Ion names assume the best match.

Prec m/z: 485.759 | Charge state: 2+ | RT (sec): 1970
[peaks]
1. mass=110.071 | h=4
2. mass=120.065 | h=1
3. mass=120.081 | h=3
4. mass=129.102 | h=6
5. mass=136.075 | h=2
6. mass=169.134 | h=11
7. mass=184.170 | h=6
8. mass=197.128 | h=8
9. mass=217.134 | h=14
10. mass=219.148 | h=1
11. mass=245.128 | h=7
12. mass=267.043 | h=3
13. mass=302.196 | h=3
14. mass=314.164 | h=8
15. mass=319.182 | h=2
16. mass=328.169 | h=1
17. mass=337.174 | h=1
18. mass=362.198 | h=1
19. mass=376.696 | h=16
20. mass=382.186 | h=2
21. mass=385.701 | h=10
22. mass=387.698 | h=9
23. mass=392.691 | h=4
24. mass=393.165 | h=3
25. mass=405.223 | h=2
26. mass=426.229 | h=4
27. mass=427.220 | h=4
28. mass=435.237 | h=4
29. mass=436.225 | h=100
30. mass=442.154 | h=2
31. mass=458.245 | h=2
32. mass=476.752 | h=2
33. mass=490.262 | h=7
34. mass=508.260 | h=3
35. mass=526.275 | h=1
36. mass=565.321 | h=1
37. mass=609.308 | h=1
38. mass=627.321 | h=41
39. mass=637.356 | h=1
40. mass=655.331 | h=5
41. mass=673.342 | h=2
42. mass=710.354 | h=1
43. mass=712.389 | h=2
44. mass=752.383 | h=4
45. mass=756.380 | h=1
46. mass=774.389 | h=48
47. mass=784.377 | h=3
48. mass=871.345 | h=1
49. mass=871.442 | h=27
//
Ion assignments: 436.225 [y7^2] | 774.389 [y6] | 627.321 [y5] | 871.442 [y7] | 217.134 [internal PF-CO] | 169.134 [a2] | 387.698 [y6^2] | 197.128 [b2] | 314.164 [y5^2] | 490.262 [y4] | 245.128 [internal PF] | 427.220 [y7-H2O^2] | 426.229 [b7^2] | 110.071 [immonium H] | 752.383 [internal PFHRVD] | 120.081 [immonium F] | 508.260 [internal HRVD] | 319.182 [b5^2] | 476.752 [precursor-H2O^2] | 382.186 [internal PFH] | 637.356 [b5] | 609.308 [y5-H2O] | 120.065 [y1] | 756.380 [y6-H2O]
Best match: VPFHRVDT [strong]
Formula: C44H67N13O12 | Monoisotopic mass: 969.5032 Da | Matched intensity: 79% | Bond coverage: 6 of 7 | Neutral mass: 969.503 Da

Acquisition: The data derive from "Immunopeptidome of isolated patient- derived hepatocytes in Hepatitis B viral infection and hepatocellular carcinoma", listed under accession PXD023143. Species: Homo sapiens. Sample details: extract: HLA-I bound peptides (immunoprecipitation). Data were acquired on peptides that had not been treated with a protease. The peptide ions were fragmented by HCD; the mass spectrometer was Orbitrap Fusion Lumos.